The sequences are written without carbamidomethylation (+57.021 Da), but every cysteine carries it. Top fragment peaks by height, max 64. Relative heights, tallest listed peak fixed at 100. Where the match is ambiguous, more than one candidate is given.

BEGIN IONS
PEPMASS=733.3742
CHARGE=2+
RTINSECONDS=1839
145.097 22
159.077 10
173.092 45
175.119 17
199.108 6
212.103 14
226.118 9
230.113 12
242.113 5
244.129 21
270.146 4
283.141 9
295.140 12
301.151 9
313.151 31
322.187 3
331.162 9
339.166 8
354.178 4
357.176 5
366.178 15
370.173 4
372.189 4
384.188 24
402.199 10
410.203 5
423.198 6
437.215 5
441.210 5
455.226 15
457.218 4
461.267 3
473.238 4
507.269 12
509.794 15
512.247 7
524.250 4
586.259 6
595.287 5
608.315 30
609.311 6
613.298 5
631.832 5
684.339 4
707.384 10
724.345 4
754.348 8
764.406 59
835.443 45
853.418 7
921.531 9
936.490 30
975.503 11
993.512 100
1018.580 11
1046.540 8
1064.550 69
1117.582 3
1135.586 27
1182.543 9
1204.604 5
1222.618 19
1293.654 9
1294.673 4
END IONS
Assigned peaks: y1+ (175.119); y2+ (322.187); y5+ (507.269); y6+ (608.315); y7+ (707.384); y8+ (764.406); y9+ (835.443); y10+ (936.490); y11+ (993.512); y12+ (1064.550); y13+ (1135.586); y14+ (1222.618); y15+ (1293.654); b2+ (173.092); b3+ (244.129); b4+ (331.162); b5+ (402.199); b6+ (473.238); y11-H2O+ (975.503); y12-H2O+ (1046.540); y13-H2O+ (1117.582); y14-H2O+ (1204.604); b3-H2O+ (226.118); b4-H2O+ (313.151); b5-H2O+ (384.188); b6-H2O+ (455.226); b7-H2O+ (512.247); b8-H2O+ (613.298); b9-H2O+ (684.339); a2+ (145.097); int. AS (159.077); int. AAS-H2O (212.103); int. AAS (230.113); int. AASA (301.151)
Peptide matches:
1) TAASAAGTAGVTGGAFR [0.99]
PTMs: none
Formula: C61H100N20O22
Calculated monoisotopic mass: 1464.7321 Da
Precursor error: +1.2 ppm
Bond coverage: 13 of 16
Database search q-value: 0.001
Source protein: 2-dehydro-3-deoxyglucarate aldolase (garL, Q0RKA4)
Location: 7-23
Protein's organism: Frankia alni
Neutral mass: 1464.734 Da
Specificity: one end was not made by the enzyme

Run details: The sample originates from Frankia alni ACN14a. Recorded for this sample: strain: ACN14a. Digestion of the proteins employed trypsin. Spectra from Q Exactive.